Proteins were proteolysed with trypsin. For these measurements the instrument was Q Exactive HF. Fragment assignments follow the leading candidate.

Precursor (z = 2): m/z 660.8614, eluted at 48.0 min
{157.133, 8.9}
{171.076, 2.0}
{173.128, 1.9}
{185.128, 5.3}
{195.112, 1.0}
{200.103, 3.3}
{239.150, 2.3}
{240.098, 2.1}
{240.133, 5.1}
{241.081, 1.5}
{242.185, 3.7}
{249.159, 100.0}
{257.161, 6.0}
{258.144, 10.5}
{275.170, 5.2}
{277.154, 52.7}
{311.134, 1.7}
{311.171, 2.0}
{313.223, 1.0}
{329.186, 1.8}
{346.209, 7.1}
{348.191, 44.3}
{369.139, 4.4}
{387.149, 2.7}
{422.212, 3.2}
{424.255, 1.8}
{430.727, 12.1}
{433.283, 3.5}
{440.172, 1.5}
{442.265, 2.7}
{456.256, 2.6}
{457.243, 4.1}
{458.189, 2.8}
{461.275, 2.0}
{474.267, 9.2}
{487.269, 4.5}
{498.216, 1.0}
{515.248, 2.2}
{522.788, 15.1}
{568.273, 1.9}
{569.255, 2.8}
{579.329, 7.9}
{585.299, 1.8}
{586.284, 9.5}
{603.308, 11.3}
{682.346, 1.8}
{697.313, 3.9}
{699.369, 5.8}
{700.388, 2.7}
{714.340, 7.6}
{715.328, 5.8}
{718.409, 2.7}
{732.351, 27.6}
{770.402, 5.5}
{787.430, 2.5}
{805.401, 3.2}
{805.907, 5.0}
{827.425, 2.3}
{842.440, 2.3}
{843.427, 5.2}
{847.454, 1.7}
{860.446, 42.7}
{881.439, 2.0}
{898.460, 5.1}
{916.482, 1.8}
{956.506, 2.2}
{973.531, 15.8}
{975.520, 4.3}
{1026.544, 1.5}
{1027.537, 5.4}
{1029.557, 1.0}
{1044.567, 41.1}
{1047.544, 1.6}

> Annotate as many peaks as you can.
275.17 -> y2 | 346.21 -> y3 | 474.27 -> y4 | 603.31 -> y5 | 732.35 -> y6 | 860.45 -> y7 | 430.73 -> y7++ | 973.53 -> y8 | 487.27 -> y8++ | 1044.57 -> y9 | 522.79 -> y9++ | 579.33 -> y10++ | 277.15 -> b2 | 348.19 -> b3 | 461.28 -> b4 | 718.41 -> b6 | 847.45 -> b7 | 975.52 -> b8 | 257.16 -> y2-H2O | 258.14 -> y2-NH3 | 329.19 -> y3-NH3 | 456.26 -> y4-H2O | 457.24 -> y4-NH3 | 585.30 -> y5-H2O | 586.28 -> y5-NH3 | 714.34 -> y6-H2O | 715.33 -> y6-NH3 | 842.44 -> y7-H2O | 843.43 -> y7-NH3 | 422.21 -> y7-NH3++ | 956.51 -> y8-NH3 | 1027.54 -> y9-NH3 | 249.16 -> a2 | 433.28 -> a4 | 157.13 -> internal-IA-CO | 185.13 -> internal-IA | 200.10 -> internal-QA | 242.19 -> internal-IK | 313.22 -> internal-AIK | 369.14 -> internal-EEQ-H2O | 387.15 -> internal-EEQ | 442.27 -> internal-AIKE | 458.19 -> internal-EEQA | 515.25 -> internal-KEEQ

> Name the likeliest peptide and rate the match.
1) YIAIKEEQAQK | very high

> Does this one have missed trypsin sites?
Uncut after K5; total 1.

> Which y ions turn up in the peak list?
y2, y3, y4, y5, y6, y7, y8, y9 and y10.